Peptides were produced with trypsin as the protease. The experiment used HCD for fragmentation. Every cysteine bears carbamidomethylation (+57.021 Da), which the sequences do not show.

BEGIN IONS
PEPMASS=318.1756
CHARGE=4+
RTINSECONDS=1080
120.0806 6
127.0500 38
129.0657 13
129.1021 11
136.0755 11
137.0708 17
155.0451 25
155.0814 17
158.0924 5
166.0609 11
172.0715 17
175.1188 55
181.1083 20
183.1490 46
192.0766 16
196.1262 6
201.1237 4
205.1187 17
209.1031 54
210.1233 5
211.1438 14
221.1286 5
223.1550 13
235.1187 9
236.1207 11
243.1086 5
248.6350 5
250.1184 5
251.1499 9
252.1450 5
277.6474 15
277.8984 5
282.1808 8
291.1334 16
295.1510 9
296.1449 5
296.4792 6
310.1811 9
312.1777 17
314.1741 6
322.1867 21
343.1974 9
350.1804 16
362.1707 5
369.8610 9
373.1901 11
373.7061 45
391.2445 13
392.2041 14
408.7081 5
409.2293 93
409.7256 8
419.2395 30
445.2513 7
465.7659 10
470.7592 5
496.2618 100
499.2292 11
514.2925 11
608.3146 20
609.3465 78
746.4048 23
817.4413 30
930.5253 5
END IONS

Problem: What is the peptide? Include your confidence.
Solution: AGNPIAHISPHR
Chance of being right: 0.99
Also possible: none found

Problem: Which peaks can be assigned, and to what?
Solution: b2 129.07 | y1-NH3 158.09 | int(GN) 172.07 | y1 175.12 | int(AH-CO) 181.11 | int(PI-CO) 183.15 | int(IS) 201.12 | y3(2+) 205.12 | int(AH) 209.10 | int(PI) 211.14 | int(HI-CO) 223.16 | int(PH) 235.12 | b3 243.11 | y4(2+) 248.64 | int(HI) 251.15 | int(PIA) 282.18 | y2-NH3 295.15 | y2 312.18 | int(IAH) 322.19 | y9(3+) 343.20 | y6(2+) 373.71 | y3-NH3 392.20 | y3 409.23 | int(PIAH) 419.24 | y8(2+) 465.77 | y4 496.26 | y9(2+) 514.29 | y5 609.35 | y6 746.40 | y7 817.44 | y8 930.53

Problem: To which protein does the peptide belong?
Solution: Mitogen-activated protein kinase kinase kinase kinase 1 (MAP4K1, Q92918), residues 578 to 589.